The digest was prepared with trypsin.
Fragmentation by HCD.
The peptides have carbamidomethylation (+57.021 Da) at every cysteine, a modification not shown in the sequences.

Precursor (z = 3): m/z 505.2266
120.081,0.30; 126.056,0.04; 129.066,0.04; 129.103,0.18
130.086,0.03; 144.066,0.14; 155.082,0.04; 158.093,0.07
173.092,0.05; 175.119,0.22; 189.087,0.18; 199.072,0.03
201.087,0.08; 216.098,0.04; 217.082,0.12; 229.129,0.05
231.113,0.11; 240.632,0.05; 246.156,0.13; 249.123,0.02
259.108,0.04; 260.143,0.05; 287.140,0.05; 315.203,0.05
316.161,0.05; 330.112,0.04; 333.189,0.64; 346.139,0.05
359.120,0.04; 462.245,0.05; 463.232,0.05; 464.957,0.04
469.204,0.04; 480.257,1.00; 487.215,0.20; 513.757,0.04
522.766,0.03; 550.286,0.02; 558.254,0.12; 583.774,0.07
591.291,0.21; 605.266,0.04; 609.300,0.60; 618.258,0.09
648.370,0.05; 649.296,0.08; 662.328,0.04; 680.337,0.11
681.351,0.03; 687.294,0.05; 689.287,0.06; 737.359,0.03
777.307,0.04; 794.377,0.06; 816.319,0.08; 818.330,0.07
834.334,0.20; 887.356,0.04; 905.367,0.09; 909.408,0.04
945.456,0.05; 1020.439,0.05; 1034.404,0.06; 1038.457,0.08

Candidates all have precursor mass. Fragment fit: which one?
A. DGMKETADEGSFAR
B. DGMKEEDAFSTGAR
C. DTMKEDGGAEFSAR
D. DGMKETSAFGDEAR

The answer is C. b and y ions with a match: 5 for A, 2 for B, 19 for C and 2 for D.

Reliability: very high
Fragment matches: F immonium = 120.081, GA internal = 129.066, y1-NH3 = 158.093, AE-CO internal = 173.092, y1 = 175.119, a2 = 189.087, b2-H2O = 199.072, AE internal = 201.087, b2 = 217.082, y2-NH3 = 229.129, y4(2+) = 240.632, y2 = 246.156, MK internal = 260.143, y3-NH3 = 316.161, b3-H2O = 330.112, y3 = 333.189, EDGG internal = 359.120, y4-H2O = 462.245, y4-NH3 = 463.232, y4 = 480.257, y11(2+) = 583.774, y5-H2O = 591.291, b5 = 605.266, y5 = 609.300, y12(2+) = 649.296, y6-H2O = 662.328, y6 = 680.337, y7 = 737.359, b7 = 777.307, y8 = 794.377, b8-H2O = 816.319, b8 = 834.334, b9-H2O = 887.356, b9 = 905.367, y9 = 909.408, y10-H2O = 1020.439, b10 = 1034.404, y10 = 1038.457